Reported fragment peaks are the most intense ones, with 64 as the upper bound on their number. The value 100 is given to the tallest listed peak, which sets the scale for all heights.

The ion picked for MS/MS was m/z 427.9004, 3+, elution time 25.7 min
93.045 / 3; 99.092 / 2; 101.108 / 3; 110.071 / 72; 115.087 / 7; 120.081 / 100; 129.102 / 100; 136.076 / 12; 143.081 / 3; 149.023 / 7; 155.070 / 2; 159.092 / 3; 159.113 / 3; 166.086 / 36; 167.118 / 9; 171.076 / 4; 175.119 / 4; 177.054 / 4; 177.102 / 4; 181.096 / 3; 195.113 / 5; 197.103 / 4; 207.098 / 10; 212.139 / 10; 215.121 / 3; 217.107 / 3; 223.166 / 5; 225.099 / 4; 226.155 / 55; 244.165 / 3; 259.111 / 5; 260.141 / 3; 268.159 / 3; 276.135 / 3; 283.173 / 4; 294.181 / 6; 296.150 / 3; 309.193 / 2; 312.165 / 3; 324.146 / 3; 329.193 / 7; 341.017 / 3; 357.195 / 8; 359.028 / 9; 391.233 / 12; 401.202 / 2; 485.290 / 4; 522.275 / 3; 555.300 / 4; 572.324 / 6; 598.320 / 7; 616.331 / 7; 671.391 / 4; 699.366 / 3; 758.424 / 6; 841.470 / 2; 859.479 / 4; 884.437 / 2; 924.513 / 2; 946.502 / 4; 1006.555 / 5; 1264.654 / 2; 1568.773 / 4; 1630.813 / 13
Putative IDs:
1) KMPKMKM[Oxidation]PKF | low, 40%
2) KMPKM[Oxidation]KMPKF | very low, 30%
3) KM[Oxidation]PKMKMPKF | very low, 25%
Protein: Neuroblast differentiation-associated protein AHNAK (AHNAK, Q09666)
Species: Homo sapiens
Neutral mass: 1280.679 Da
Ions assigned (best match):
  101.108 a1
  120.081 F immonium
  166.086 y1
  260.141 b2
  294.181 y2
  357.195 b3
  391.233 y3
  485.290 b4
  598.320 b5-H2O
  616.331 b5
  924.513 b8-CH4SO

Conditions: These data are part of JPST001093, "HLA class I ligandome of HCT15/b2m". Sampled organism(s): Homo sapiens. No protease digestion was performed before the peptides were measured. Instrument: Q Exactive.